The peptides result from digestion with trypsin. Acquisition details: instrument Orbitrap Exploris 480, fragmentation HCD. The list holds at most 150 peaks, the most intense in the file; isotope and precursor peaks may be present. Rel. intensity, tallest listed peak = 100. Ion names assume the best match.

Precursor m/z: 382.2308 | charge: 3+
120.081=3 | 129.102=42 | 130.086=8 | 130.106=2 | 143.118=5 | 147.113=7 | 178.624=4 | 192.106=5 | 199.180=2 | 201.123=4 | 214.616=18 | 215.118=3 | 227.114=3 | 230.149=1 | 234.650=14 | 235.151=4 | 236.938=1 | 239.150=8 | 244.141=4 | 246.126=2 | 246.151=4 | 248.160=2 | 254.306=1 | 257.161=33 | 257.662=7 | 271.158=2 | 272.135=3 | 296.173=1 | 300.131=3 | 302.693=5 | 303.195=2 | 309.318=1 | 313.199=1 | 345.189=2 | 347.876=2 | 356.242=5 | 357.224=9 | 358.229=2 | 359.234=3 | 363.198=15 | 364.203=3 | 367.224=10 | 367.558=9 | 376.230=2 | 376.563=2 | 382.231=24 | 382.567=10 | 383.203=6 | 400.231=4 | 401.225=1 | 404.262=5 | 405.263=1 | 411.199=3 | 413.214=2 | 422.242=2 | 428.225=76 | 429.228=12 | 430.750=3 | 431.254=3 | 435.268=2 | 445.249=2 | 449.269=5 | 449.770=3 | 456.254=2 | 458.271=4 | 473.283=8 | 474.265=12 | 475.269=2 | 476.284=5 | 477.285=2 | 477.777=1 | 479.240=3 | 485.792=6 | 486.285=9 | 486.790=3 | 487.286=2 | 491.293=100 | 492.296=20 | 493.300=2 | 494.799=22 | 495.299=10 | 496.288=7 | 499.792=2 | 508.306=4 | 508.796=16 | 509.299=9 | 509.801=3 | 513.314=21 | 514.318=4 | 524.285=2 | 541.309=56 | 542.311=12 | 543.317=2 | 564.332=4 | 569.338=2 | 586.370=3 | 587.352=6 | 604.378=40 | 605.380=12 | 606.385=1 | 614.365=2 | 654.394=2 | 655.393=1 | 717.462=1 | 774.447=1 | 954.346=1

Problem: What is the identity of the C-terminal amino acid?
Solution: K, that is, lysine.

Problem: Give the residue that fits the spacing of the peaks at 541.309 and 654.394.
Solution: The residue matching the gap of 113.085 is leucine or isoleucine (L/I), residue mass 113.084.

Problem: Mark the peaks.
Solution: 147.113 y_1; 248.160 y_2; 404.262 y_3; 491.293 y_4; 246.151 y_4++; 604.378 y_5; 302.693 y_5++; 717.462 y_6; 359.234 y_6++; 494.799 y_8++; 313.199 b_2; 428.225 b_3; 214.616 b_3++; 541.309 b_4; 271.158 b_4++; 654.394 b_5; 449.269 b_7++; 499.792 b_8++; 130.086 y_1-NH3; 230.149 y_2-H2O; 473.283 y_4-H2O; 474.265 y_4-NH3; 586.370 y_5-H2O; 587.352 y_5-NH3; 485.792 y_8-H2O++; 486.285 y_8-NH3++; 296.173 b_2-NH3; 411.199 b_3-NH3; 524.285 b_4-NH3; 129.102 a_1; 400.231 a_3; 513.314 a_4; 376.230 p-H2O+++; 382.231 p+++; 201.123 internal LS; 244.141 internal SR; 272.135 internal RD; 345.189 internal SRT; 357.224 internal LSR; 458.271 internal LSRT; 130.106 a_1 isotope; 215.118 b_3++ isotope; 303.195 y_5++ isotope; 358.229 internal LSR isotope; 376.563 p-H2O+++ isotope; 382.567 p+++ isotope; 405.263 y_3 isotope; 429.228 b_3 isotope; 449.770 b_7++ isotope; 475.269 y_4-NH3 isotope; 486.790 y_8-NH3++ isotope; 492.296 y_4 isotope; 493.300 y_4 2nd isotope; 495.299 y_8++ isotope; 514.318 a_4 isotope; 542.311 b_4 isotope; 543.317 b_4 2nd isotope; 605.380 y_5 isotope; 606.385 y_5 2nd isotope; 655.393 b_5 isotope

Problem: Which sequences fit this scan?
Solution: (+57.02)-VRDILSRTK
Chance of being right: 0.90

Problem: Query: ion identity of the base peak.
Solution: m/z 491.293: y_4, the last 4 residues (SRTK), charge 1+.

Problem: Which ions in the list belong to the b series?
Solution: b2, b3, b4, b5, b7 and b8.